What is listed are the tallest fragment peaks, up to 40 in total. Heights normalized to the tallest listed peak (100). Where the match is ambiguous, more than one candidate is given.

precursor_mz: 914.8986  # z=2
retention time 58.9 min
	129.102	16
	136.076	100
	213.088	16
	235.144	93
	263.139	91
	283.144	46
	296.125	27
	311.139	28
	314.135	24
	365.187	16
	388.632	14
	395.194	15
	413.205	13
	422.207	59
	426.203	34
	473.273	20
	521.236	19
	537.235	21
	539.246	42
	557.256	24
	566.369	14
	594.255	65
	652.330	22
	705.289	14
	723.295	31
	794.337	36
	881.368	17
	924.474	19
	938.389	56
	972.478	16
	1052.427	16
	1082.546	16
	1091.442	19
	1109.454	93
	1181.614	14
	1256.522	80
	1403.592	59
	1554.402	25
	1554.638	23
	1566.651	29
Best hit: YVYFFGNGSAEGDGSMK, almost certain, 99%
Intensity explained: 74% | Bonds covered: 13 of 16 | Source protein: Pyruvate, phosphate dikinase (ppdK, A0A0B7GVS2) | Location: 6-22 | Residues whose order the peaks leave open: Y1-V2, S15-K17
What each peak is:
	129.102	16 = y1-18
	136.076	100 = Y immonium
	213.088	16 = unassigned
	235.144	93 = a2
	263.139	91 = b2
	283.144	46 = int. YF-28
	296.125	27 = unassigned
	311.139	28 = int. YF
	314.135	24 = unassigned
	365.187	16 = y3
	388.632	14 = unassigned
	395.194	15 = unassigned
	413.205	13 = unassigned
	422.207	59 = y4
	426.203	34 = b3
	473.273	20 = unassigned
	521.236	19 = unassigned
	537.235	21 = y5
	539.246	42 = unassigned
	557.256	24 = unassigned
	566.369	14 = unassigned
	594.255	65 = y6
	652.330	22 = unassigned
	705.289	14 = y7-18
	723.295	31 = y7
	794.337	36 = y8
	881.368	17 = y9
	924.474	19 = unassigned
	938.389	56 = y10
	972.478	16 = unassigned
	1052.427	16 = y11
	1082.546	16 = unassigned
	1091.442	19 = y12-18
	1109.454	93 = y12
	1181.614	14 = unassigned
	1256.522	80 = y13
	1403.592	59 = y14
	1554.402	25 = unassigned
	1554.638	23 = unassigned
	1566.651	29 = y15

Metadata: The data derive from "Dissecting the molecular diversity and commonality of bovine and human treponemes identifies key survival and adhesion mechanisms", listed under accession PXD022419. The sample: organism: Treponema phagedenis; material: cell pellet. For digestion, trypsin was used. Analysis was carried out on Q Exactive.